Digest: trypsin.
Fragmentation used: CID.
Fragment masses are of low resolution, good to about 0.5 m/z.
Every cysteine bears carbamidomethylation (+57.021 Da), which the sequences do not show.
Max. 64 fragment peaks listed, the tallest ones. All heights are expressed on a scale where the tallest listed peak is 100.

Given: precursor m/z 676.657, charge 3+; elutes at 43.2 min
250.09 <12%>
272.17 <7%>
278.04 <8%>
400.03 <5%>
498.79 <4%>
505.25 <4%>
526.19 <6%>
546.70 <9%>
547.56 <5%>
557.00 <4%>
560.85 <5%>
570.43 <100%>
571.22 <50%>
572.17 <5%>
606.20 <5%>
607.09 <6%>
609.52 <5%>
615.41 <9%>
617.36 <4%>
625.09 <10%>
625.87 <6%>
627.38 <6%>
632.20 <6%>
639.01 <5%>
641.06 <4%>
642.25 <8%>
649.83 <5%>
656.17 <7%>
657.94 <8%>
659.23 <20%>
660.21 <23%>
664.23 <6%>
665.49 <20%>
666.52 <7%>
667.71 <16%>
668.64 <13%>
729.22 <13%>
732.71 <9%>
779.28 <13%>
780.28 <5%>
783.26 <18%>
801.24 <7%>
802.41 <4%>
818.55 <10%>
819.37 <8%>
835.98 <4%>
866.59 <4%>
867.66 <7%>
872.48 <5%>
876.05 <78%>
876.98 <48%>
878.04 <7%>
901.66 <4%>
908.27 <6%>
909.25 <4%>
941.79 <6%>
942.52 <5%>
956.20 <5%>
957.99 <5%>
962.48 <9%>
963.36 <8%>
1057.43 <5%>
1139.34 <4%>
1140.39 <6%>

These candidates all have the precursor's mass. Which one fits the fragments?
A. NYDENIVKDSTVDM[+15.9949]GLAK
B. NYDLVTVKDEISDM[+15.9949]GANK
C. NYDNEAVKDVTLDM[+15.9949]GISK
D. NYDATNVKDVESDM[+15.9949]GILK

The peptide is NYDATNVKDVESDM[+15.9949]GILK (D). Looking at matched b and y ions, we get 6 for A, 4 for B, 8 for C and 12 for D.

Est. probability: 99%
Fragment assignments: 250.09 (a2), 278.04 (b2), 560.85 (b10++), 625.09 (b11++), 660.21 (b12-H2O++ or b12-NH3++), 732.71 (y13++), 779.28 (y7), 780.28 (y7 13C), 783.26 (y14++), 818.55 (y15++), 876.05 (y16++)